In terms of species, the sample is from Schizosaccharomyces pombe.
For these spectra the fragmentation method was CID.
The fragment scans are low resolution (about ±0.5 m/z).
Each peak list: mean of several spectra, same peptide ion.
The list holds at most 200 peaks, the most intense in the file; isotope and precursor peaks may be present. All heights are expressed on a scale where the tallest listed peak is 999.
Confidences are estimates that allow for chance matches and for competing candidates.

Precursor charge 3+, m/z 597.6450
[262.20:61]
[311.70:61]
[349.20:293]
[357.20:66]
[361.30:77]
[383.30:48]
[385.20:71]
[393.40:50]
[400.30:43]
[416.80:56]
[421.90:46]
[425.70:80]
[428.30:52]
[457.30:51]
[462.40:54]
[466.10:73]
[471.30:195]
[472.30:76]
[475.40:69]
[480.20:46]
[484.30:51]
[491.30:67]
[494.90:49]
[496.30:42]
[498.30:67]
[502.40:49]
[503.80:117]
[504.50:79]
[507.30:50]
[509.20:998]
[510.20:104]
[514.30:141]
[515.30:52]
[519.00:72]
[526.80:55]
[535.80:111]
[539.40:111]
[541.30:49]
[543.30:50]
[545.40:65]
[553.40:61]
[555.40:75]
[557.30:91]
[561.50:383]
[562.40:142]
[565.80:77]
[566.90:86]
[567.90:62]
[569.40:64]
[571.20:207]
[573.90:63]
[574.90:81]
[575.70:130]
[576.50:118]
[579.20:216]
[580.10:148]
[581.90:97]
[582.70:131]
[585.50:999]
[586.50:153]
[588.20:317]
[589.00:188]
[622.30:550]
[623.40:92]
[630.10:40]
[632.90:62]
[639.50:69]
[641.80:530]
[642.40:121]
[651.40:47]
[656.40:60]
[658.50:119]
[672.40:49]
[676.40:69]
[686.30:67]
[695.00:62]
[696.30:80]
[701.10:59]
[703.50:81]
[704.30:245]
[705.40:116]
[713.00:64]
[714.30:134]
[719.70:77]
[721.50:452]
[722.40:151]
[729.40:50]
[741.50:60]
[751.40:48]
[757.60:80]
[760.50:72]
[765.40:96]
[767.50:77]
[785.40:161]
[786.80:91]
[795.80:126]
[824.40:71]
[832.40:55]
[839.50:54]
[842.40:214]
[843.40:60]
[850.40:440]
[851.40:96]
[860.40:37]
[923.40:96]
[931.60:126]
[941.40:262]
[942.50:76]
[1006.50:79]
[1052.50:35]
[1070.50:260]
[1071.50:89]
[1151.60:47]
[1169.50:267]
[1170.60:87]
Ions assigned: 262.20 y2; 349.20 y3; 385.20 b4; 425.70 y7^2; 471.30 b10^2; 496.30 b5-H2O; 503.80 y9^2; 509.20 y4; 510.20 y4 isotope; 514.30 b5; 515.30 b5 isotope; 535.80 b11^2; 539.40 y10^2; 585.50 b12^2; 622.30 y5; 623.40 y5 isotope; 641.80 b13^2; 704.30 y6-NH3 or y13^2; 714.30 b7; 721.50 y6; 722.40 y6 isotope; 760.50 y14^2; 765.40 b15^2; 785.40 b8; 795.80 y15^2; 824.40 b9-H2O; 832.40 y7-H2O; 839.50 y16^2; 842.40 b9; 843.40 b9 isotope; 850.40 y7; 851.40 y7 isotope; 941.40 b10; 942.50 b10 isotope; 1006.50 y9; 1052.50 b11-H2O; 1070.50 b11; 1071.50 b11 isotope; 1151.60 b12-H2O; 1169.50 b12; 1170.60 b12 isotope
Ranked matches:
- LSAIESLAGVEVLC(cam)SDK: 99%
PTMs: carbamidomethylation on C14
Calculated monoisotopic mass: 1789.9132 Da
Bonds covered: 14 of 16
Protein: Plasma membrane ATPase 1 (pma1, P09627)
Position in protein: 361-377
Protein's organism: Schizosaccharomyces pombe